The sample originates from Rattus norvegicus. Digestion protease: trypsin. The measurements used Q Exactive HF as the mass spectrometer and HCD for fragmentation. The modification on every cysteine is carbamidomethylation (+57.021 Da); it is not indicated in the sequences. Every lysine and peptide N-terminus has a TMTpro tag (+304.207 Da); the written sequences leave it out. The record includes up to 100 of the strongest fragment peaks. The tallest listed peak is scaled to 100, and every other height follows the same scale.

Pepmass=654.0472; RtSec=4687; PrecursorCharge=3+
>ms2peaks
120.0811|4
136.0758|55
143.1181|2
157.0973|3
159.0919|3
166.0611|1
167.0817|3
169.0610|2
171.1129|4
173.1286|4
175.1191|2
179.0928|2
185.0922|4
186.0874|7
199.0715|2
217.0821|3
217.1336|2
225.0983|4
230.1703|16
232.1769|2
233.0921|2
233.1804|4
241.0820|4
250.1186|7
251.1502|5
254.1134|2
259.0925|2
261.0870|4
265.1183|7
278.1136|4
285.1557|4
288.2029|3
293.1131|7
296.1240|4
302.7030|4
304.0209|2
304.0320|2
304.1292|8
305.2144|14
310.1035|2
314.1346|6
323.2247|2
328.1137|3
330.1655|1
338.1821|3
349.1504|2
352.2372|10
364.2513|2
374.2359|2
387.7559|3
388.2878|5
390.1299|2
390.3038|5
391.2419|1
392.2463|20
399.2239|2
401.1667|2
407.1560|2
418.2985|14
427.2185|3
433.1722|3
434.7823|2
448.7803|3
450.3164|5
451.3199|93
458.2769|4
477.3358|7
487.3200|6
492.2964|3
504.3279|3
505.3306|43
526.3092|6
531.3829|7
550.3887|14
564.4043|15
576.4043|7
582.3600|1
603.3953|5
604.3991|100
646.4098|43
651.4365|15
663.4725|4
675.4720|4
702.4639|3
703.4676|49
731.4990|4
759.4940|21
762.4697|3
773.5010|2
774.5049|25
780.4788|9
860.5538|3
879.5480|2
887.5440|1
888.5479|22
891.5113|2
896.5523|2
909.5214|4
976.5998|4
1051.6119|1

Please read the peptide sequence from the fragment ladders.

The uncharged mass of the precursor at m/z 654.0472 (3+) is 1959.120 Da.

From the C-terminus, the y series, with water plus one proton (19.018) as its origin:
y1 451.3199: +432.3021 = K(+304.21)
y2 564.4043: +113.0844 = L/I
y3 651.4365: +87.0322 = S
y4 780.4788: +129.0423 = E
y5 909.5214: +129.0426 = E
The whole peptide (MH+) lies 1050.61 above the last y ion, matching an open gap

b ladder, starting at 1.007 for a proton, read from the N-terminus:
b1 392.2463: +391.2390 = S with the terminal +304.21
b2 505.3306: +113.0843 = L/I
b3 604.3991: +99.0685 = V
b4 703.4676: +99.0685 = V
b5 774.5049: +71.0373 = A
b6 888.5479: +114.0430 = N
b7 1051.6119: +163.0640 = Y

This spectrum was matched to SIVVANYEESIK, which has a computed mass of 1959.117 Da. The steps do not tell L from I, so the letters chosen there are not shown by the ladders.

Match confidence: very high
Annotation:
451.32,y1
564.40,y2
651.44,y3
780.48,y4
909.52,y5
392.25,b1
505.33,b2
604.40,b3
703.47,b4
774.50,b5
888.55,b6
1051.61,b7
762.47,y4-H2O
891.51,y5-H2O
487.32,b2-H2O
364.25,a1
477.34,a2
576.40,a3
675.47,a4
860.55,a6
143.12,VA-CO internal
171.11,VA internal
186.09,AN internal
199.07,ES-H2O internal
217.08,ES internal
241.08,EE-H2O internal
250.12,NY-CO internal
259.09,EE internal
265.12,YE-CO internal
278.11,NY internal
285.16,VAN internal
293.11,YE internal
330.17,ESI internal
349.15,ANY internal
407.16,NYE internal
136.08,Imm-Y
305.21,tag ion